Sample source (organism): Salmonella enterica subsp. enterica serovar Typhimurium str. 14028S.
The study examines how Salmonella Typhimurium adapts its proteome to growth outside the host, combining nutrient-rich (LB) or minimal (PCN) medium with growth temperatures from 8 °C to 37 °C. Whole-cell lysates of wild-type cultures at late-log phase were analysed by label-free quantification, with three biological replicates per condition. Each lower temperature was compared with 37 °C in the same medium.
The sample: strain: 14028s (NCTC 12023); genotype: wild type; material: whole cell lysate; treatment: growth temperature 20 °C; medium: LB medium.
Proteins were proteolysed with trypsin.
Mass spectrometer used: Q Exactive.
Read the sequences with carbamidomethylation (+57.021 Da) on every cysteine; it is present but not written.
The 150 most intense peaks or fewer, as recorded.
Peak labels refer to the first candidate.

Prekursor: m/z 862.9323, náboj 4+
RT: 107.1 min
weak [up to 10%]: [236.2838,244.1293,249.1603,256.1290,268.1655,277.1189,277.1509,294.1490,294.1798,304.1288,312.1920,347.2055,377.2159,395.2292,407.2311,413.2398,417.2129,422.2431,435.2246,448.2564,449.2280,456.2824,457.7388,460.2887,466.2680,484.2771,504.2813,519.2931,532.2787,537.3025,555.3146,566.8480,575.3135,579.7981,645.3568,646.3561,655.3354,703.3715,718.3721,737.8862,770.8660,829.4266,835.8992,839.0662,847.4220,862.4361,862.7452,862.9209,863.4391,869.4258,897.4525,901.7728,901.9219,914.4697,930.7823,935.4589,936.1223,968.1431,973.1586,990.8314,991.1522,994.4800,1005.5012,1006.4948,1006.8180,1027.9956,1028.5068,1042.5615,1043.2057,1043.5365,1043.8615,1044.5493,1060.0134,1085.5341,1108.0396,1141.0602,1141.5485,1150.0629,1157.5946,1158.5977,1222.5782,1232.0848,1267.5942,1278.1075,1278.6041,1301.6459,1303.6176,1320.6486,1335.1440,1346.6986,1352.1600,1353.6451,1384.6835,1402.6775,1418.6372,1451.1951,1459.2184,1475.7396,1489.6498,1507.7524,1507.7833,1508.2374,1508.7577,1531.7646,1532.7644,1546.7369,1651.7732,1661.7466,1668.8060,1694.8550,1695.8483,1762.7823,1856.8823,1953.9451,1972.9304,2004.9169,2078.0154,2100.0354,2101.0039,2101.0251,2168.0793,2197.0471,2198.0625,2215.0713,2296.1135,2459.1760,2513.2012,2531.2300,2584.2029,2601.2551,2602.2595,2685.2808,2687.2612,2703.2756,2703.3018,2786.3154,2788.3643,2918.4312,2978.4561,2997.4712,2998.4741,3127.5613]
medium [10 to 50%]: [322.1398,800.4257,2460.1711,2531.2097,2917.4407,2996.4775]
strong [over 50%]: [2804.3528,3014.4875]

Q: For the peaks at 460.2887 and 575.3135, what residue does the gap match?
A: It works out to 115.0248, which fits aspartate (D) (residue mass 115.0269).

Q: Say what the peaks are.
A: 347.2055 [y3 +ATR], 460.2887 [y4 +I], 575.3135 [y5 +D], 646.3561 [y6 +A], 703.3715 [y7 +G], 800.4257 [y8 +P], 914.4697 [y9 +N], 457.7388 [y9 2+], 1042.5615 [y10 +K], 1157.5946 [y11 +D], 1320.6486 [y12 +Y], 770.8660 [y14 2+ +GY], 1668.8060 [y15 +Q], 1953.9451 [y17 +RE], 1027.9956 [y18 2+ +T], 2168.0793 [y19 +L], 2460.1711 [y21 +YE], 2531.2097 [y22 +A], 2602.2595 [y23 +A], 2703.3018 [y24 +T], 1352.1600 [y24 2+], 901.7728 [y24 3+], 2804.3528 [y25 +T], 1402.6775 [y25 2+], 935.4589 [y25 3+], 2917.4407 [y26 +I], 1459.2184 [y26 2+], 973.1586 [y26 3+], 3014.4875 [y27 +P], 1507.7524 [y27 2+], 1005.5012 [y27 3+], 3127.5613 [y28 +L], 1043.2057 [y28 3+], 322.1398 [b3 +TGY], 435.2246 [b4 +L], 532.2787 [b5 +P], 645.3568 [b6 +I], 897.4525 [y9-NH3], 449.2280 [y9-NH3 2+], 1303.6176 [y12-NH3], 1651.7732 [y15-NH3], 2513.2012 [y22-H2O], 2685.2808 [y24-H2O], 2996.4775 [y27-H2O], 304.1288 [b3-H2O], 417.2129 [b4-H2O], 2786.3154 [b25-NH3], 294.1490 [a3], 407.2311 [a4], 504.2813 [a5], 244.1293 [int DK], 294.1798 [int PIT-H2O], 312.1920 [int PIT], 413.2398 [int PITT], 484.2771 [int PITTA], 555.3146 [int PITTAA], 1043.5365 [y28 3+ M+1], 1158.5977 [y11 M+1], 2918.4312 [y26 M+1], 2997.4712 [y27-H2O M+1], 2998.4741 [y27-H2O M+2]

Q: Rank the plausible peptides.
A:
1. TGYLPITTAAYELTREQGYYDKNPGADIATR (confidence 99%)

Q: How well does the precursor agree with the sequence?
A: The deviation from the calculated m/z of 862.9309 is +1.6 ppm.

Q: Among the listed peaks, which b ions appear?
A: b3, b4, b5 and b6.

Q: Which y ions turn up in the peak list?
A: y3, y4, y5, y6, y7, y8, y9, y10, y11, y12, y14, y15, y17, y18, y19, y21, y22, y23, y24, y25, y26, y27 and y28.

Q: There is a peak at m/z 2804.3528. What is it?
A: m/z 2804.3528 is identified as y25, representing the last 25 residues (TTAAYELTREQGYYDKNPGADIATR), charge 1+.